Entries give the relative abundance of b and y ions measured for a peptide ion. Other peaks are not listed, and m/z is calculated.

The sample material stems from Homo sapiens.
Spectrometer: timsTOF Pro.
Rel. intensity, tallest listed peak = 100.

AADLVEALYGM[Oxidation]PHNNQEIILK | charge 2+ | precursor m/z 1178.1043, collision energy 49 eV
x=258.108 y=100 b3+
x=260.197 y=36 y2+
x=371.193 y=64 b4+
x=373.281 y=80 y3+
x=470.261 y=55 b5+
x=486.365 y=30 y4+
x=599.304 y=50 b6+
x=615.408 y=69 y5+
x=670.341 y=74 b7+
x=743.466 y=45 y6+
x=783.425 y=50 b8+
x=857.509 y=55 y7+
x=946.488 y=50 b9+
x=971.552 y=88 y8+
x=1003.509 y=65 b10+
x=1150.545 y=64 b11+
x=1205.664 y=99 y10+
x=1352.699 y=49 y11+
x=1384.657 y=14 b13+
x=1409.721 y=13 y12+
x=1498.699 y=61 b14+

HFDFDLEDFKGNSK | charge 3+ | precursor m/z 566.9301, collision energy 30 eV
x=285.135 y=39 b2+
x=331.632 y=72 b5++
x=340.690 y=86 y6++
x=348.188 y=25 y3+
x=398.203 y=100 y7++
x=400.162 y=55 b3+
x=405.209 y=47 y4+
x=462.725 y=41 y8++
x=519.267 y=42 y9++
x=533.304 y=74 y5+
x=547.230 y=48 b4+
x=576.780 y=39 y10++
x=647.791 y=41 b10++
x=650.314 y=59 y11++
x=662.257 y=83 b5+
x=676.301 y=38 b11++
x=680.373 y=58 y6+
x=707.828 y=39 y12++
x=775.341 y=37 b6+
x=781.362 y=17 y13++
x=795.400 y=67 y7+
x=904.384 y=33 b7+
x=924.442 y=39 y8+
x=1019.411 y=57 b8+
x=1037.526 y=33 y9+
x=1152.553 y=6 y10+
x=1166.479 y=8 b9+
x=1294.574 y=7 b10+

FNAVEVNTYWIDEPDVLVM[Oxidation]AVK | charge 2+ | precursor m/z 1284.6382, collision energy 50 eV
x=262.119 y=30 b2+
x=317.218 y=39 y3+
x=333.156 y=66 b3+
x=432.224 y=22 b4+
x=464.254 y=29 y4+
x=561.267 y=58 b5+
x=563.322 y=42 y5+
x=660.335 y=100 b6+
x=676.406 y=39 y6+
x=774.378 y=17 b7+
x=775.475 y=41 y7+
x=875.426 y=29 b8+
x=987.554 y=49 y9+
x=1038.489 y=26 b9+
x=1116.597 y=6 y10+
x=1224.568 y=7 b10+
x=1231.624 y=31 y11+
x=1337.652 y=28 b11+
x=1344.708 y=21 y12+
x=1530.787 y=14 y13+
x=1693.851 y=31 y14+

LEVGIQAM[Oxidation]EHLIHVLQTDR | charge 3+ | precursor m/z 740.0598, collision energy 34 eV
x=243.134 y=47 b2+
x=342.202 y=50 b3+
x=399.224 y=51 b4+
x=434.735 y=54 y7++
x=491.277 y=74 y8++
x=512.308 y=37 b5+
x=519.252 y=9 y4+
x=547.819 y=57 y9++
x=632.336 y=59 y5+
x=680.870 y=38 y11++
x=731.405 y=31 y6+
x=754.388 y=50 y12++
x=789.906 y=69 y13++
x=853.936 y=43 y14++
x=858.439 y=31 b8+
x=868.464 y=25 y7+
x=910.478 y=100 y15++
x=914.493 y=78 b16++
x=938.989 y=80 y16++
x=981.548 y=44 y8+
x=988.523 y=50 y17++
x=1053.044 y=33 y18++
x=1094.632 y=23 y9+
x=1231.691 y=20 y10+
x=1360.733 y=18 y11+

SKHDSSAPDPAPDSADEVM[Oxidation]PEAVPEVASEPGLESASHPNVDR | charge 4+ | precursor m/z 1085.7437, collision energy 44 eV
x=290.146 y=35 y2+
x=468.220 y=57 b4+
x=491.739 y=100 y9++
x=555.252 y=48 b5+
x=600.310 y=44 y5+
x=689.839 y=54 y13++
x=713.321 y=58 b7+
x=810.374 y=50 b8+
x=824.401 y=54 y7+
x=833.395 y=71 y16++
x=854.358 y=60 b17++
x=895.438 y=42 y8+
x=903.892 y=40 b18++
x=925.401 y=48 b9+
x=977.410 y=42 b19++
x=982.470 y=74 y9+
x=995.977 y=58 y19++
x=1025.937 y=51 b20++
x=1045.511 y=81 y20++
x=1090.458 y=77 b21++
x=1093.491 y=33 b11+
x=1111.513 y=57 y10+
x=1125.976 y=20 b22++
x=1175.511 y=10 b23++
x=1194.077 y=70 y23++
x=1267.595 y=30 y24++
x=1373.611 y=36 b27++
x=1381.651 y=9 y26++
x=1463.640 y=45 b15+
x=1481.648 y=58 b29++

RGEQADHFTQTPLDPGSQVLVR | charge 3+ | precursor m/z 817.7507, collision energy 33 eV
x=343.172 y=12 b3+
x=387.271 y=29 y3+
x=397.681 y=40 b7++
x=428.256 y=14 y8++
x=471.215 y=49 b8++
x=471.231 y=39 b4+
x=486.340 y=15 y4+
x=521.739 y=33 b9++
x=585.768 y=42 b10++
x=590.838 y=33 y11++
x=636.292 y=81 b11++
x=641.362 y=29 y12++
x=657.295 y=17 b6+
x=684.818 y=22 b12++
x=705.391 y=17 y13++
x=741.360 y=31 b13++
x=755.915 y=27 y14++
x=758.452 y=26 y7+
x=794.354 y=18 b7+
x=798.874 y=26 b14++
x=829.449 y=10 y15++
x=855.505 y=100 y8+
x=941.422 y=8 b8+
x=970.532 y=23 y9+
x=1042.470 y=4 b9+
x=1083.616 y=13 y10+
x=1089.532 y=8 b20++
x=1139.067 y=10 b21++
x=1170.529 y=14 b10+
x=1180.668 y=25 y11+
x=1271.576 y=13 b11+
x=1281.716 y=4 y12+
x=1409.775 y=8 y13+
x=1596.740 y=4 b14+

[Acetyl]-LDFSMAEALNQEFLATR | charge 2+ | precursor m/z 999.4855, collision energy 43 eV
x=276.167 y=52 y2+
x=347.204 y=99 y3+
x=460.288 y=18 y4+
x=607.356 y=40 y5+
x=636.270 y=39 b5+
x=707.307 y=100 b6+
x=736.399 y=45 y6+
x=836.349 y=8 b7+
x=864.457 y=22 y7+
x=907.387 y=44 b8+
x=978.500 y=31 y8+
x=1020.471 y=24 b9+
x=1091.584 y=29 y9+
x=1134.514 y=23 b10+
x=1162.621 y=48 y10+
x=1291.664 y=8 y11+
x=1362.701 y=60 y12+
x=1493.742 y=10 y13+

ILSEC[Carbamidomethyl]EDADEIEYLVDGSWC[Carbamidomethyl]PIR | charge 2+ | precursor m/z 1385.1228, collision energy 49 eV
x=385.256 y=69 y3+
x=545.286 y=100 y4+
x=603.281 y=58 b5+
x=731.366 y=56 y5+
x=818.398 y=53 y6+
x=847.350 y=12 b7+
x=875.419 y=45 y7+
x=918.387 y=30 b8+
x=990.446 y=59 y8+
x=1033.414 y=29 b9+
x=1089.515 y=47 y9+
x=1202.599 y=29 y10+
x=1275.541 y=67 b11+
x=1365.662 y=31 y11+
x=1404.583 y=44 b12+
x=1494.705 y=26 y12+

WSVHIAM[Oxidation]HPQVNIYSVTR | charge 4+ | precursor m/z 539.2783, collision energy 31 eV
x=274.119 y=19 b2+
x=276.167 y=23 y2+
x=373.187 y=19 b3+
x=375.235 y=73 y3+
x=462.267 y=100 y4+
x=489.734 y=40 b8++
x=510.246 y=22 b4+
x=602.290 y=16 b10++
x=623.330 y=22 b5+
x=625.330 y=41 y5+
x=651.824 y=36 b11++
x=694.367 y=43 b6+
x=708.846 y=27 b12++
x=738.414 y=6 y6+
x=841.403 y=25 b7+
x=852.457 y=14 y7+
x=978.461 y=5 b8+
x=1176.637 y=10 y10+

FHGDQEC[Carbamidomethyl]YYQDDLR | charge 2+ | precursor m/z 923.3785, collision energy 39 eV
x=285.135 y=100 b2+
x=288.203 y=35 y2+
x=342.156 y=6 b3+
x=403.230 y=29 y3+
x=457.183 y=37 b4+
x=518.257 y=56 y4+
x=585.242 y=27 b5+
x=646.315 y=80 y5+
x=714.284 y=14 b6+
x=809.379 y=40 y6+
x=874.315 y=33 b7+
x=972.442 y=19 y7+
x=1037.378 y=23 b8+
x=1132.473 y=24 y8+
x=1200.442 y=28 b9+
x=1389.574 y=15 y10+
x=1558.554 y=20 b12+
x=1561.622 y=6 y12+

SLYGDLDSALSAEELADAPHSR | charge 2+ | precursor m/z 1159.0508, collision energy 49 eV
x=496.263 y=60 y4+
x=536.235 y=100 b5+
x=567.300 y=58 y5+
x=649.319 y=27 b6+
x=682.327 y=39 y6+
x=753.364 y=51 y7+
x=1122.531 y=67 b11+
x=1195.570 y=47 y11+
x=1282.602 y=31 y12+

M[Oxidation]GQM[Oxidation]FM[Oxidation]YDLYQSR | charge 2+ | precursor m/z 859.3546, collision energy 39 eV
x=262.151 y=55 y2+
x=333.123 y=100 b3+
x=390.210 y=48 y3+
x=480.158 y=96 b4+
x=553.273 y=97 y4+
x=627.227 y=84 b5+
x=666.357 y=46 y5+
x=774.262 y=45 b6+
x=781.384 y=59 y6+
x=944.447 y=32 y7+
x=1091.483 y=52 y8+
x=1238.551 y=67 y9+
x=1328.500 y=25 b10+
x=1385.586 y=20 y10+

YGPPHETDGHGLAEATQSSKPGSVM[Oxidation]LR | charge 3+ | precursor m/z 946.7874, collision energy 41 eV
x=318.145 y=40 b3+
x=452.258 y=82 y8++
x=534.307 y=78 y4+
x=539.290 y=12 y10++
x=552.257 y=37 b5+
x=631.283 y=74 b12++
x=653.843 y=85 y12++
x=681.299 y=59 b6+
x=766.842 y=90 b15++
x=775.413 y=100 y7+
x=782.347 y=47 b7+
x=817.366 y=50 b16++
x=897.374 y=25 b8+
x=942.983 y=26 y18++
x=971.494 y=24 y19++
x=1029.008 y=54 y20++
x=1032.474 y=30 b20++
x=1079.531 y=60 y21++
x=1144.053 y=57 y22++
x=1212.582 y=58 y23++
x=1261.109 y=39 y24++
x=1261.560 y=85 b12+

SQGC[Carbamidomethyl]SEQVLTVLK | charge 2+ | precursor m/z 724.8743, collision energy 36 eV
x=216.098 y=35 b2+
x=260.197 y=48 y2+
x=273.119 y=30 b3+
x=359.265 y=26 y3+
x=433.150 y=23 b4+
x=460.313 y=100 y4+
x=520.182 y=20 b5+
x=573.397 y=67 y5+
x=649.225 y=18 b6+
x=672.465 y=46 y6+
x=777.283 y=15 b7+
x=800.524 y=34 y7+
x=876.352 y=20 b8+
x=929.567 y=46 y8+
x=989.436 y=4 b9+
x=1016.599 y=74 y9+
x=1090.483 y=10 b10+
x=1176.629 y=17 y10+
x=1189.552 y=28 b11+
x=1233.651 y=47 y11+
x=1302.636 y=7 b12+